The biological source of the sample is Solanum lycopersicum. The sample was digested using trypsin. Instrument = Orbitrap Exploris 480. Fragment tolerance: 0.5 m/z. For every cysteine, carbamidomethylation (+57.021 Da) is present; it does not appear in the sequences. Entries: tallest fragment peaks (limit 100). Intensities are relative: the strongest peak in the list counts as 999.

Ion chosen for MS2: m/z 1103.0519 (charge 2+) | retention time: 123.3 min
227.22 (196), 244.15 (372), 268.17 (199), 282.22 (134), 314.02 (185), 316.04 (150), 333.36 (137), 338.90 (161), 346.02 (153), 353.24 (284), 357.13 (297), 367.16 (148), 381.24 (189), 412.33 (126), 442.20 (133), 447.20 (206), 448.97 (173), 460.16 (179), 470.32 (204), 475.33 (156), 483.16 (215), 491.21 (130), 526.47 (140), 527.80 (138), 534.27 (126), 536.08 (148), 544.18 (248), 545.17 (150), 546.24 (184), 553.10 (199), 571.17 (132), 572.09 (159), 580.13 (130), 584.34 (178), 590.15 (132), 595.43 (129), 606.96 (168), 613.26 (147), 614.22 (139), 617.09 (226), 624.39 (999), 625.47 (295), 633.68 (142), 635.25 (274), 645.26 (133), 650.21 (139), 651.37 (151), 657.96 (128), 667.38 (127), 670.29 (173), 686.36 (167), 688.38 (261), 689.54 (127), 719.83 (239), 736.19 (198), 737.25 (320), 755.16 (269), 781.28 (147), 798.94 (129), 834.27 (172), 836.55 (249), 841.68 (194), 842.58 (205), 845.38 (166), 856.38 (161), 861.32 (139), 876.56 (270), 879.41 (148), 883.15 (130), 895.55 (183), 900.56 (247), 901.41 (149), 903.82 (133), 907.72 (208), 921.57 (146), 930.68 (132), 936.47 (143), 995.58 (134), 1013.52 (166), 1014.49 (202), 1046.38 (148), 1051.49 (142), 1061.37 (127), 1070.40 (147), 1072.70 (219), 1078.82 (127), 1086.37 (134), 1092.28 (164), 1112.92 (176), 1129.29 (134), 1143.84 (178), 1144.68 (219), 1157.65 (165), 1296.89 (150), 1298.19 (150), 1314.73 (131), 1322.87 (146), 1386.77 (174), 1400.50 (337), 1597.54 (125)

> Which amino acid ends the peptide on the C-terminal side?
Lysine, written K.

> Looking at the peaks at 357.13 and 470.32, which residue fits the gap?
A difference of 113.19 is observed; it matches leucine or isoleucine (L/I), residue mass 113.08.

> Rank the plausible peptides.
ADM(ox)DGEIANQMLYIPGLLPK
Confidence in the match: 99%
Other contenders: n/a

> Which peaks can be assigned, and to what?
- y(2), 244.15
- b(3)-H2O, 316.04
- y(3), 357.13
- y(4), 470.32
- b(6)-H2O, 617.09
- y(6), 624.39
- y(6) isotope, 625.47
- b(6), 635.25
- y(7), 737.25
- y(8), 900.56
- y(8) isotope, 901.41
- y(17)^2, 936.47
- y(9)-H2O, 995.58
- y(9), 1013.52
- b(10), 1061.37
- y(10), 1144.68
- y(12), 1386.77